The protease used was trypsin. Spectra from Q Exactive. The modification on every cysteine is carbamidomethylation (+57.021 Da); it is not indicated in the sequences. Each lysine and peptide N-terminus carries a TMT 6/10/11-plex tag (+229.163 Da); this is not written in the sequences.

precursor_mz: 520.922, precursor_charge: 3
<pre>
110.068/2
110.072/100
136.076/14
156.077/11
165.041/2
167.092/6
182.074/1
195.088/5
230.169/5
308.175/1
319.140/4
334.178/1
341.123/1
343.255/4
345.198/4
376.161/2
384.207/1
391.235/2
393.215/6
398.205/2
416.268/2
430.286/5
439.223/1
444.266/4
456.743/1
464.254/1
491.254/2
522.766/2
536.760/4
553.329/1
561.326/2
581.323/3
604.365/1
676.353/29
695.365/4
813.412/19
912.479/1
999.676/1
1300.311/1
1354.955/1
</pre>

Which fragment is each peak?
immonium H	110.072
b4	676.353
b5	813.412
immonium Y	136.076
int GH-CO	167.092
intact tag	230.169
int GH	195.088
b2	430.286
y2	319.140
b1	343.255
b7++	536.760
b5-H2O++	398.205
y3	376.161
b3	561.326
b6++	456.743
b6	912.479

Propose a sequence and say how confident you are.
LSMDHVCLGHY - confident

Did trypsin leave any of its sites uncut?
Zero.